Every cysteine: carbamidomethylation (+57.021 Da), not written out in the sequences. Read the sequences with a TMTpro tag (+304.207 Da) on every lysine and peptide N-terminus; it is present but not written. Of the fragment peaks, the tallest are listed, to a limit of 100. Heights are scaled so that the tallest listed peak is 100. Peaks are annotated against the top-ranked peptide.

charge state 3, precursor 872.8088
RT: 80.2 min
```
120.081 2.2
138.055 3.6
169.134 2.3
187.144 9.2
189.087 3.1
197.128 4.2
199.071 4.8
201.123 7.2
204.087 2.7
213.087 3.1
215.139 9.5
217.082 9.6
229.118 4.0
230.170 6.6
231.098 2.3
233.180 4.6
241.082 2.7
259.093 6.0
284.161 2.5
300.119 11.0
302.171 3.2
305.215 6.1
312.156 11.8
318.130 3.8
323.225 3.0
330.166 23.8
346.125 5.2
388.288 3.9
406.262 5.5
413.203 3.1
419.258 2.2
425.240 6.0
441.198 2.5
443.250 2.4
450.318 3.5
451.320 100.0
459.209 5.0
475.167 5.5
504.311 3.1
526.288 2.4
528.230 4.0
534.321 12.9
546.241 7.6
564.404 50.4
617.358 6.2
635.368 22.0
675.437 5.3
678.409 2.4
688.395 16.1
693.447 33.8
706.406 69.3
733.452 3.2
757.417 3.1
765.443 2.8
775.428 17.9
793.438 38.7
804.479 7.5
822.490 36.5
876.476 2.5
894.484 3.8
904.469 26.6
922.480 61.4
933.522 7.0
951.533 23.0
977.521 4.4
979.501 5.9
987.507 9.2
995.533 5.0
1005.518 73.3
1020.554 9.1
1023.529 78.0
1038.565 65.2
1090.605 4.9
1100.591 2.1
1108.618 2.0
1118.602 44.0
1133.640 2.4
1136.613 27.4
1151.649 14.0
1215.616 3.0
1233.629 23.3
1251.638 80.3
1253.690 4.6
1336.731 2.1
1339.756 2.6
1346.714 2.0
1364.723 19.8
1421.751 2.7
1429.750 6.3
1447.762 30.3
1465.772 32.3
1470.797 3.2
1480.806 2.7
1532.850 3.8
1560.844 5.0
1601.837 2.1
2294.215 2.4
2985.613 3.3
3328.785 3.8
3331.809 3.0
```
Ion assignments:
ion	m/z
y(1) +K	451.320
y(2) +I	564.404
y(3) +E	693.447
y(4) +E	822.490
y(5) +E	951.533
y(6) +S	1038.565
y(7) +I	1151.649
y(10) +DIT	1480.806
b(1) +T	406.262
b(2) +Q	534.321
b(3) +T	635.368
b(4) +A	706.406
b(5) +S	793.438
b(6) +E	922.480
b(7) +T	1023.529
b(8) +L	1136.613
b(9) +D	1251.638
b(10) +I	1364.723
b(11) +T	1465.772
y(3)-18	675.437
y(4)-18	804.479
y(5)-18	933.522
y(6)-18	1020.554
y(7)-18	1133.640
b(3)-18	617.358
b(4)-18	688.395
b(5)-18	775.428
b(6)-18	904.469
b(7)-18	1005.518
b(8)-18	1118.602
b(9)-18	1233.629
b(10)-18	1346.714
b(11)-18	1447.762
b(12)-18	1560.844
a(4)	678.409
a(5)	765.443
a(6)	894.484
a(7)	995.533
a(8)	1108.618
a(10)	1336.731
internal TL-28	187.144
internal SE-28	189.087
internal TL-18	197.128
internal SE-18	199.071
internal IS	201.123
internal ET-18	213.087
internal TL	215.139
internal SE	217.082
internal LD	229.118
internal ET	231.098
internal EE-18	241.082
internal EE	259.093
internal TIS-18	284.161
internal SET-18	300.119
internal TIS	302.171
internal TLD-18	312.156
internal SET	318.130
internal TLD	330.166
internal SEE	346.125
internal TLDI	443.250
internal ETLD	459.209
internal SEEE	475.167
cleaved tag	305.215
Peptide: TQTASETLDITISEEEIK
ID confidence: very high, 99%
Lower-ranked matches: none found
Calculated mass: 2615.4039 Da
Explained intensity: 90%
Bond coverage: 17 of 17
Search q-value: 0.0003
Source protein: Protein piccolo (Pclo, Q9JKS6)
Precursor neutral mass: 2615.405 Da
Order taken from the database: none

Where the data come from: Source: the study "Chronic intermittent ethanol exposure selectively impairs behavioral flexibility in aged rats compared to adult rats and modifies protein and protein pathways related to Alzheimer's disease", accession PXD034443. Species of origin: Rattus norvegicus. Recorded for this sample: material: hippocampus; time: aged (70 weeks old at start); tmt mix: ethanol gavage and water gavage rats; fraction: 13. The protease used was trypsin. The data come from Q Exactive HF.